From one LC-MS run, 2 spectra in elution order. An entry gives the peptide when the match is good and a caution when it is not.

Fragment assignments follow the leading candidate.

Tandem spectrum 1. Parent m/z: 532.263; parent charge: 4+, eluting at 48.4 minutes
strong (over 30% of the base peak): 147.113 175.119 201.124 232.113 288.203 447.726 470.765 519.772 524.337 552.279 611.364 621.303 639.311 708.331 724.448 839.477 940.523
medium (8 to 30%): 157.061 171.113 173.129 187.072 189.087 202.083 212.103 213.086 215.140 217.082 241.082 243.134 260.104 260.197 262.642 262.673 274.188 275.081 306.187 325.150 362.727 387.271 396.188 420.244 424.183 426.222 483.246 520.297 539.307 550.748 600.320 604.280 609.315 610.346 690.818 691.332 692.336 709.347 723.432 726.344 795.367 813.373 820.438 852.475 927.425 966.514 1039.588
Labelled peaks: y_1 175.119, y_2 274.188, y_3 387.271, y_4 524.337, y_4^2+ 262.673, y_5 611.364, y_5^2+ 306.187, y_6 724.448, y_6^2+ 362.727, y_7 839.477, y_7^2+ 420.244, y_8 940.523, y_8^2+ 470.765, y_9 1039.588, y_9^2+ 520.297, y_10^2+ 600.320, b_6 552.279, b_7 639.311, b_8 726.344, b_9 813.373, b_10 927.425, y_12-NH3^2+ 692.336, b_7-H2O 621.303, b_8-H2O 708.331, b_9-H2O 795.367, prec^3+ 709.347, int. VT-CO 173.129, int. TD-CO 189.087, int. VT 201.124, int. SN 202.083, int. TD 217.082, int. NC(+57.02) 275.081, int. PTD(-18.01)GA 424.183
Best match: KPTD(-18.01)GASSSNC(+57.02)VTDISHLVR
Certainty: 0.60
Not ruled out: KPT(-18.01)DGASSSNC(+57.02)VTDISHLVR, 0.25
The doubt is over which residue is modified.
Protein match: Nuclear autoantigenic sperm protein (NASP, P49321)
Residues: 698-717
Observed mass: 2125.023 Da

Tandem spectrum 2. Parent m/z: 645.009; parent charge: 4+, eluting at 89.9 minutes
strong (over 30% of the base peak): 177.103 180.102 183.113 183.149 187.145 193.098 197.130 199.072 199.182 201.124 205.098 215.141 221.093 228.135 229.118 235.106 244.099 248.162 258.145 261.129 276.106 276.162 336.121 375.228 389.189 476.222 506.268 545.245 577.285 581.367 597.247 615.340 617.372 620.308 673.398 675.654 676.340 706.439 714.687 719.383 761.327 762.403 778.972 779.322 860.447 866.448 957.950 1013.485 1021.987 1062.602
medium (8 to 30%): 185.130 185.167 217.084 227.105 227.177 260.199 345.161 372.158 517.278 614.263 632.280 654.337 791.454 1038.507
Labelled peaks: y_2 276.162, y_3 375.228, y_4 506.268, y_5 620.308, y_6 719.383, y_7 866.448, y_9 1038.507, b_2 261.129, b_3 389.189, b_4 476.222, y_2-H2O 258.145, b_2-CH4SO 197.130, b_3-NH3 372.158, b_5-H2O 545.245, b_6-H2O 632.280, int. GYD 336.121, int. VNM 345.161
Best match: IM(+15.99)QSSSEVGYDAMAGDFVNMVEK plus an iron(III) ion in place of three protons (+52.911 Da), site not determined
Certainty: 0.40
Not ruled out: -
Observed mass: 2576.007 Da

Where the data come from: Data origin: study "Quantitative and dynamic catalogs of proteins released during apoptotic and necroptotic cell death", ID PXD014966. Sample: Homo sapiens. Recorded for this sample: treatment: vehicle (DMSO); time: 7 h; method: label-free. Digestion protease: trypsin. The fragmentation method was HCD.